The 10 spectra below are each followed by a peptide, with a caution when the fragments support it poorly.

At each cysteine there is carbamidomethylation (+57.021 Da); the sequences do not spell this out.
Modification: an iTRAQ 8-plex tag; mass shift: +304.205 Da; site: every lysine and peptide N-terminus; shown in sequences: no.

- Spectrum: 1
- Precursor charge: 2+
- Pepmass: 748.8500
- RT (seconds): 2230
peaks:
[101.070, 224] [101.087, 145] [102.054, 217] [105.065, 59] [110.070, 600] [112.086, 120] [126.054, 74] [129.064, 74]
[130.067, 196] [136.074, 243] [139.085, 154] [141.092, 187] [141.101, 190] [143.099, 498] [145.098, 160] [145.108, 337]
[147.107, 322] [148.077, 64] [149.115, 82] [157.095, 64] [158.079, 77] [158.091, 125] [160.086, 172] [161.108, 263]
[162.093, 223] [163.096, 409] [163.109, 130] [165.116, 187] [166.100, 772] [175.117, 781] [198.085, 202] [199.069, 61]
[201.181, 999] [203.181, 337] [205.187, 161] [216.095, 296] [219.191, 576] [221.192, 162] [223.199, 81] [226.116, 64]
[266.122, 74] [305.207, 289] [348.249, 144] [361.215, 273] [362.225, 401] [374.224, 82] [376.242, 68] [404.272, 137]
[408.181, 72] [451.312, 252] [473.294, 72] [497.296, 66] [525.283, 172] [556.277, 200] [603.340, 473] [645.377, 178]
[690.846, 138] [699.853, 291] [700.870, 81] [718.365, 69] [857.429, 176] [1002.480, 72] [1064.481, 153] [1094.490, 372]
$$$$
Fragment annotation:
- 175.117: y1
- 361.215: y3
- 603.340: y5
- 718.365: y6
- 158.091: y1-NH3
- 699.853: precursor-H3PO4²⁺
- 102.054: immonium E
- 112.086: immonium R-NH3
- 136.074: immonium Y
Call: GY(+79.97)SSDIESVR
Conf.: low
Not ruled out: GYSS(+79.97)DIESVR, very low; GYS(+79.97)SDIESVR, very low
The doubt is over which residue is modified.
Source protein: Fragile X messenger ribonucleoprotein 1 homolog (Fmr1, Q9NFU0)
Protein positions: 406-415

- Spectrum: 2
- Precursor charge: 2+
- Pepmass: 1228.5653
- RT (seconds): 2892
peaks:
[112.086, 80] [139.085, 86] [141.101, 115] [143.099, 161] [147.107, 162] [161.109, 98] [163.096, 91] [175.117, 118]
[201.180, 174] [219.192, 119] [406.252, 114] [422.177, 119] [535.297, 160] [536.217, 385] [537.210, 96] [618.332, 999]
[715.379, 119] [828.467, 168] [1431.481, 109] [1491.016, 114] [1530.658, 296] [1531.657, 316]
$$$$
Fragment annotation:
- 175.117: y1
- 422.177: y3
- 536.217: y4
- 1530.658: y14
- 406.252: b1
- 535.297: b2
- 618.332: b3-H3PO4
- 715.379: b4-H3PO4
- 828.467: b5-H3PO4
- 112.086: immonium R-NH3
- 1531.657: y14 M+1
Call: TET(+79.97)PIPPADDALSIDNSCR
Conf.: high
Modified residues: phosphorylation on T3
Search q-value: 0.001
Source protein: Isoform B of Microtubule-associated protein Jupiter (Jupiter, Q9I7K0-3)
Protein positions: 24-42

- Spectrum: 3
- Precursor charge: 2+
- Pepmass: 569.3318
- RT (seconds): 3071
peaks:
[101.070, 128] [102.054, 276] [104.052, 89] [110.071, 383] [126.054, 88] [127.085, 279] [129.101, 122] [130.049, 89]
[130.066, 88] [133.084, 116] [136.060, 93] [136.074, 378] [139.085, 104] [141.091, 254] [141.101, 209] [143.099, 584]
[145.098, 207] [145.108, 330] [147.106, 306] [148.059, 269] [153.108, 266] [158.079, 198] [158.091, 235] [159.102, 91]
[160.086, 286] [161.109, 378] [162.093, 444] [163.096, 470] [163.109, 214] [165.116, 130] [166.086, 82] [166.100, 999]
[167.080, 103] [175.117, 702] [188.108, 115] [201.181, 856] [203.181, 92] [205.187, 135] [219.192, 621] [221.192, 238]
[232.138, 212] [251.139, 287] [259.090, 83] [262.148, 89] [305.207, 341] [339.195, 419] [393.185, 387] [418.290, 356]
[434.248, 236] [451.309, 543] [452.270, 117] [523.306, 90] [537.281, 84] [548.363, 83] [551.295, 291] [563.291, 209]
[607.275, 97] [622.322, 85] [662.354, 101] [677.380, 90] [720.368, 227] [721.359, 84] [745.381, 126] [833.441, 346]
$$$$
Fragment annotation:
- 175.117: y1
- 262.148: y2
- 393.185: y3
- 607.275: y5
- 720.368: y6
- 418.290: b1
- 158.091: y1-NH3
- 104.052: immonium M
- 305.207: tag ion
Call: ILVDMSR
Conf.: moderate

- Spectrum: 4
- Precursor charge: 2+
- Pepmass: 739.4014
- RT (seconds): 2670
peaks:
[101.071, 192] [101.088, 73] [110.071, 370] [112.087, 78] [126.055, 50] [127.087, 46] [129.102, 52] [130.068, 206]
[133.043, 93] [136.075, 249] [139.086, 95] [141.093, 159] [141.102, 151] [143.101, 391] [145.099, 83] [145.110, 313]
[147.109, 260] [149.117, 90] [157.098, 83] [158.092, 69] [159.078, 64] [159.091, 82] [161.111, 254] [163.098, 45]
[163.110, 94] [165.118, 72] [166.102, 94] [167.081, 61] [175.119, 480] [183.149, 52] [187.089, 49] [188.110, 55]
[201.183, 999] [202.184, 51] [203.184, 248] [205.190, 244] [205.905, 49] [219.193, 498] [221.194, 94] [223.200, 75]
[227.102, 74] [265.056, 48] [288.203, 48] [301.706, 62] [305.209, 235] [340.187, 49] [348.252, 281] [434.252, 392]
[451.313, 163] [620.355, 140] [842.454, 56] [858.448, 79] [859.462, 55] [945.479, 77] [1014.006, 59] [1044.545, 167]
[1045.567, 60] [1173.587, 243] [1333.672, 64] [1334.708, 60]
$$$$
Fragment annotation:
- 175.119: y1
- 288.203: y2
- 858.448: y7
- 945.479: y8
- 1044.545: y9
- 434.252: b1
- 620.355: b3
- 158.092: y1-NH3
- 112.087: immonium R-NH3
- 133.043: immonium C(cam)
Call: EVSPELCALR
Conf.: moderate

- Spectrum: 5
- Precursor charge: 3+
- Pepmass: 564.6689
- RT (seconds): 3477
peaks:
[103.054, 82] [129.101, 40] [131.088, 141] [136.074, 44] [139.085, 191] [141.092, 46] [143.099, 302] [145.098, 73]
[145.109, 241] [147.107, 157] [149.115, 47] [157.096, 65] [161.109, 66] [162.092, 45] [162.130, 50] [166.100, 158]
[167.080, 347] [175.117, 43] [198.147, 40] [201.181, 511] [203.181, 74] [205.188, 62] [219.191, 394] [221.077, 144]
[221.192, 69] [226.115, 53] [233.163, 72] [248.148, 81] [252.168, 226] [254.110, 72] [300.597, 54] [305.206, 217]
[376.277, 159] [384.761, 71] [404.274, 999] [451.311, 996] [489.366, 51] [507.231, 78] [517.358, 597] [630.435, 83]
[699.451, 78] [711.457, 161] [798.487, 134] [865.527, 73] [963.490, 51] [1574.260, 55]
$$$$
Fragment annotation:
- 451.311: y1
- 711.457: y3
- 798.487: y4
- 404.274: b1
- 517.358: b2
- 630.435: b3
- 699.451: b4-H3PO4
- 963.490: b6-H2O
- 376.277: a1
- 489.366: a2
- 305.206: tag ion
Call: VLIS(+79.97)PSFLK
Conf.: moderate

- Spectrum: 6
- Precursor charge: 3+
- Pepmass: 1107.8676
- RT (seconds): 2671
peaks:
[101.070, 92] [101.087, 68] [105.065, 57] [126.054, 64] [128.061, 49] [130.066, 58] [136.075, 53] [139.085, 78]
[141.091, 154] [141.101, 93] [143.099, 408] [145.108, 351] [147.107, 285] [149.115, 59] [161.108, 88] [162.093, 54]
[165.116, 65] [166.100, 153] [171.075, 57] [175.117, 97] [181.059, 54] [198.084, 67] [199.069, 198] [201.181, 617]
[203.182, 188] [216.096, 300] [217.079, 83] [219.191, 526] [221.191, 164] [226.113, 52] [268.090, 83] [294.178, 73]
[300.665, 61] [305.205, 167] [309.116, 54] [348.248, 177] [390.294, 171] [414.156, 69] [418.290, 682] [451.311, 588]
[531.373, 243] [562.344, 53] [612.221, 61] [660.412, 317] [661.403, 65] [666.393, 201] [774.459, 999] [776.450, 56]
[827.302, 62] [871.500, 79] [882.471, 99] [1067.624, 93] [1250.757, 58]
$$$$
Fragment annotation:
- 451.311: y1
- 666.393: y3
- 882.471: y5
- 418.290: b1
- 531.373: b2
- 660.412: b3
- 774.459: b4
- 871.500: b5
- 1067.624: b7
- 562.344: y2-NH3
- 390.294: a1
- 294.178: int(PPV)
- 101.070: immonium Q
- 305.205: tag ion
Call: LLENPPVS(+79.97)ESQSQSESQSQSESQK
Conf.: very low
Not ruled out: LLENPPVSESQSQSESQS(+79.97)QSESQK, very low; LLENPPVSESQSQSES(+79.97)QSQSESQK, very low; LLENPPVSES(+79.97)QSQSESQSQSESQK, very low
The doubt is over which residue is modified.

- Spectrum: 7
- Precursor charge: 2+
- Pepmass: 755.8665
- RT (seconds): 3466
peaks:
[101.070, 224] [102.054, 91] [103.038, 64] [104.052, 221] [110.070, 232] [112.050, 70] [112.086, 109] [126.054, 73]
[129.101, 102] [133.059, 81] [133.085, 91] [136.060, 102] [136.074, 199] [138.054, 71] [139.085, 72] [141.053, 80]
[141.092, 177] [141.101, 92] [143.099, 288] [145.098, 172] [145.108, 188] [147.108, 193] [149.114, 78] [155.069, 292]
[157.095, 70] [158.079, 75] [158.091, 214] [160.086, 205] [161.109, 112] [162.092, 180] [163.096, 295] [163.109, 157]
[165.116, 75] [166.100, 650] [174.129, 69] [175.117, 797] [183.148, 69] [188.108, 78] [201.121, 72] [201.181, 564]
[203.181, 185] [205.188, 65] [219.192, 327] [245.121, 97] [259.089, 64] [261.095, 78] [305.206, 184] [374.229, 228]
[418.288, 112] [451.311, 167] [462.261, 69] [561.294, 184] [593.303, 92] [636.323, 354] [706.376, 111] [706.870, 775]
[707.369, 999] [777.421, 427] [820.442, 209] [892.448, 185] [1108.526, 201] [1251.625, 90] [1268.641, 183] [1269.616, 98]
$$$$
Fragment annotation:
- 175.117: y1
- 462.261: y4
- 593.303: y5
- 777.421: y7
- 892.448: y8
- 158.091: y1-NH3
- 245.121: y2-NH3
- 636.323: b3-H3PO4
- 820.442: b5-H3PO4
- 706.870: precursor-H3PO4²⁺
- 104.052: immonium M
- 112.086: immonium R-NH3
- 707.369: precursor-H3PO4²⁺ M+1
Call: S(+79.97)FDALMSLSR
Conf.: high
Modified residues: phosphorylation on S1
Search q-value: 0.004
Source protein: Protein gone early (goe, Q9XZ14)
Protein positions: 115-124

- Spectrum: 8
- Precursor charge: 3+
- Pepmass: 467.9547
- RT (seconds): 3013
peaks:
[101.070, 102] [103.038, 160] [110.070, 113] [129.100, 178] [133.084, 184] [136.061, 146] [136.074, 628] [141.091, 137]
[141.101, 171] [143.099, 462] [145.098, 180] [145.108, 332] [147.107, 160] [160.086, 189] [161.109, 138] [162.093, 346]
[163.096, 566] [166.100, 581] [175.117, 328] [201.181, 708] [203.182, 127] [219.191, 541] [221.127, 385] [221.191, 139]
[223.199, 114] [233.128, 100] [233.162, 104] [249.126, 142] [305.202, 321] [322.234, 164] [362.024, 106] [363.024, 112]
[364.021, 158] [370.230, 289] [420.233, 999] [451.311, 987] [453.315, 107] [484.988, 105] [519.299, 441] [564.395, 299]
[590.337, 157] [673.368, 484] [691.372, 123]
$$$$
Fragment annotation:
- 451.311: y1
- 564.395: y2
- 420.233: b1
- 519.299: b2
- 590.337: b3
- 673.368: b4-H2O
Call: DVATFLK
Conf.: moderate

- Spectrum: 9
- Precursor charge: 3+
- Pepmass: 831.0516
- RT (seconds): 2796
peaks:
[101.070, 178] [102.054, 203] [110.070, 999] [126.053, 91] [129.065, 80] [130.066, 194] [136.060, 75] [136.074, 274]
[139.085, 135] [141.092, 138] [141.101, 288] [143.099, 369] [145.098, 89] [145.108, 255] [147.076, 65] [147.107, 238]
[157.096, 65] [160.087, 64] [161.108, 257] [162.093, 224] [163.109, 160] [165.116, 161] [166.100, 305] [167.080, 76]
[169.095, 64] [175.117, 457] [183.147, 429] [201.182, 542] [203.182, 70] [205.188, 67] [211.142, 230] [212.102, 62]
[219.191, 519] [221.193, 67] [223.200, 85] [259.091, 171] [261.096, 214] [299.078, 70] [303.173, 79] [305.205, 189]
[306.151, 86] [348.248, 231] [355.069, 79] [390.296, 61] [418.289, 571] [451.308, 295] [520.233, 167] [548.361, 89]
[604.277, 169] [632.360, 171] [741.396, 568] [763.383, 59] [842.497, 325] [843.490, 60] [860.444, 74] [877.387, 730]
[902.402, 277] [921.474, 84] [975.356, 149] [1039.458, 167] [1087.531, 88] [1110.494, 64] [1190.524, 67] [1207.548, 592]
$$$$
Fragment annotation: none made
Call: no confident match

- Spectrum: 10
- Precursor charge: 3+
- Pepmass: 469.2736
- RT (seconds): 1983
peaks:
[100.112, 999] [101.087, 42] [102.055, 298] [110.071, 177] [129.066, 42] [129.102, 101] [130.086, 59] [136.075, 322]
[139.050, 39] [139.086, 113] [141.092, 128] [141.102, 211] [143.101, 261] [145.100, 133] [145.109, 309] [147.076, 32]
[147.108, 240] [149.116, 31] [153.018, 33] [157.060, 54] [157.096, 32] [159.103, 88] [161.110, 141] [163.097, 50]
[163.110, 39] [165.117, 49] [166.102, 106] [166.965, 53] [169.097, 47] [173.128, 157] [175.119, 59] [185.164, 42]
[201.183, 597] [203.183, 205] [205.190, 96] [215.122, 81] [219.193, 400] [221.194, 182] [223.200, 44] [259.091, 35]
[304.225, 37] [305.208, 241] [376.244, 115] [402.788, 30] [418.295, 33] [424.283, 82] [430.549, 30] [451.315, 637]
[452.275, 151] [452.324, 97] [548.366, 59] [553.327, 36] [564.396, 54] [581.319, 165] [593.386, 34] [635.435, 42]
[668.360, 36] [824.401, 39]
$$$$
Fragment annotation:
- 451.315: y1
- 564.396: y2
- 452.275: b1
- 581.319: b2
- 824.401: b5-H2O
- 424.283: a1
- 553.327: a2
- 102.055: immonium E
- 305.208: tag ion
Call: FESSSIK
Conf.: moderate

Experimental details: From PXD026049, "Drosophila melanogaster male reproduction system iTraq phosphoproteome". The specimen is from Drosophila melanogaster. The enzyme used for digestion was trypsin. The measurements used Q Exactive HF as the mass spectrometer and HCD for fragmentation.